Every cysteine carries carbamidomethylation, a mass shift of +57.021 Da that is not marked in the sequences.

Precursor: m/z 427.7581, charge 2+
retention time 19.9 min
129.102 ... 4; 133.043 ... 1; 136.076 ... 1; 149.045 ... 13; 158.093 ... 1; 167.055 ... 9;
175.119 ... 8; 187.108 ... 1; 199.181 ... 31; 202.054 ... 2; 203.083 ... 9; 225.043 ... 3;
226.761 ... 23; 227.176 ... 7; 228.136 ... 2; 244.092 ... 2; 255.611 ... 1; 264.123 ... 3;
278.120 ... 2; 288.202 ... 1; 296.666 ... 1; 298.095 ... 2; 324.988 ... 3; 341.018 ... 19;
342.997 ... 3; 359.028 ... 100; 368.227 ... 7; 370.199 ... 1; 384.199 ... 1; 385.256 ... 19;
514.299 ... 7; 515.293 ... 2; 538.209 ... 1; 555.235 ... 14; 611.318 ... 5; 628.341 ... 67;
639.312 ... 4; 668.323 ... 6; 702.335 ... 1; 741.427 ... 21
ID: ILNEPLR, 0.50; else LLNEPLR, 0.50
Precursor neutral mass: 853.502 Da
Fragment assignments, taking the likeliest candidate: 175.119 y1 | 288.202 y2 | 385.256 y3 | 514.299 y4 | 628.341 y5 | 741.427 y6 | 227.176 b2 | 158.093 y1-NH3 | 368.227 y3-NH3 | 611.318 y5-NH3 | 199.181 a2 | 228.136 internal LN | 244.092 internal NE

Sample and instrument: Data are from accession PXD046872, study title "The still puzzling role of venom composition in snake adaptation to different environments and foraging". Sample details: material: venom (pooled per species); extract: in-solution tryptic digest (FASP); setting: wild-caught, Amazon rainforest. The protein sample was treated with trypsin for digestion. The mass spectrometer was Orbitrap Exploris 480.